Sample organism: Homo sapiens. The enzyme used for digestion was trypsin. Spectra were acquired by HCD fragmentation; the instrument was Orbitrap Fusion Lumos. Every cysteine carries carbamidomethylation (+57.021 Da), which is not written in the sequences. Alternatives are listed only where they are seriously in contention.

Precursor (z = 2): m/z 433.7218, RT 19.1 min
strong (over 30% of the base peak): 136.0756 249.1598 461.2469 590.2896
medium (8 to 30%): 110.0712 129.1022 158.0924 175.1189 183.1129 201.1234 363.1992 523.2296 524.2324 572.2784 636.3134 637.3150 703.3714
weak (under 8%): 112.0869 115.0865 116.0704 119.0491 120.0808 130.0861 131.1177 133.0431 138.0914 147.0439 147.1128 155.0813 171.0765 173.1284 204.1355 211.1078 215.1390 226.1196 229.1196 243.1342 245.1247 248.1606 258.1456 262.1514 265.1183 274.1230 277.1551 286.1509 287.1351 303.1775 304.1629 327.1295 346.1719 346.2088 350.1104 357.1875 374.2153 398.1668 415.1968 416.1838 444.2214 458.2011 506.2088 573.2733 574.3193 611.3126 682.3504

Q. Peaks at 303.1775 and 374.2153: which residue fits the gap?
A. Gap: 71.0378 | Match: alanine (A) | Residue mass: 71.0371

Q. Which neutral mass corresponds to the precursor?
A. Neutral mass: 865.429 Da; formula: (m/z − 1.00728) × 2.

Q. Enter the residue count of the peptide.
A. Length: 8 residues.

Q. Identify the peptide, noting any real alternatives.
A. YLESAGAR (99%)

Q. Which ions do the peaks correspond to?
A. 112.0869 R-NH3 immonium; 136.0756 Y immonium; 158.0924 y(1)-NH3; 175.1189 y(1); 215.1390 int. LE-CO; 243.1342 int. LE; 249.1598 a(2); 277.1551 b(2); 286.1509 y(3)-NH3; 287.1351 y(6)-NH3^2; 303.1775 y(3); 357.1875 y(4)-NH3; 374.2153 y(4); 444.2214 y(5)-NH3; 461.2469 y(5); 572.2784 y(6)-H2O; 590.2896 y(6); 703.3714 y(7)

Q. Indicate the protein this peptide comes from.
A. Gamma-glutamyl hydrolase (GGH, Q92820), residues 63 to 70.